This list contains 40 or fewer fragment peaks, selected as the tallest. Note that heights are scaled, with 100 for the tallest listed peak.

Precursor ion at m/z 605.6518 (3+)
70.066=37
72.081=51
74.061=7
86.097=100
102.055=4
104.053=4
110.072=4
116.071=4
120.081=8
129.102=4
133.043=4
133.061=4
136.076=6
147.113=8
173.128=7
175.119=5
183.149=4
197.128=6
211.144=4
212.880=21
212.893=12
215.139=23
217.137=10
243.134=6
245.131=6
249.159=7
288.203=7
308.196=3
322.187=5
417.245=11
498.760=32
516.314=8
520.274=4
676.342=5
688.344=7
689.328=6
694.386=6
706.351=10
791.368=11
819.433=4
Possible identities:
  HIAPADTLPPIPDSWGK - 0.90
Modifications: none
Precursor mass error: -1.5 ppm
Matched intensity: 56%
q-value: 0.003
Neutral mass: 1813.934 Da
Order not shown by the fragments: H1-A3, P4-T7, P9-I11, P12-G16
Identified fragments:
70.066=37 (immonium P)
72.081=51 (unknown)
74.061=7 (y1++)
86.097=100 (immonium L/I)
102.055=4 (unknown)
104.053=4 (unknown)
110.072=4 (immonium H)
116.071=4 (unknown)
120.081=8 (unknown)
129.102=4 (y1-H2O)
133.043=4 (unknown)
133.061=4 (unknown)
136.076=6 (unknown)
147.113=8 (y1)
173.128=7 (unknown)
175.119=5 (unknown)
183.149=4 (int LP-CO)
197.128=6 (int TL-H2O)
211.144=4 (int LP)
212.880=21 (unknown)
212.893=12 (unknown)
215.139=23 (int TL)
217.137=10 (unknown)
243.134=6 (unknown)
245.131=6 (unknown)
249.159=7 (unknown)
288.203=7 (unknown)
308.196=3 (int LPP)
322.187=5 (b3)
417.245=11 (unknown)
498.760=32 (y9++)
516.314=8 (unknown)
520.274=4 (int PPIPD)
676.342=5 (unknown)
688.344=7 (b7-H2O)
689.328=6 (y6)
694.386=6 (unknown)
706.351=10 (b7)
791.368=11 (unknown)
819.433=4 (b8)

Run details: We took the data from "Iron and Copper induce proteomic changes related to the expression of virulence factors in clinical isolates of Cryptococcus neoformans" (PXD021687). The sample derives from Cryptococcus neoformans VNI. Sample details: strain: clinical isolate 2807 (VNI); material: cytoplasmic protein extract of yeast cells; medium: minimal medium. The digest was prepared with trypsin. The instrument used was Q Exactive HF.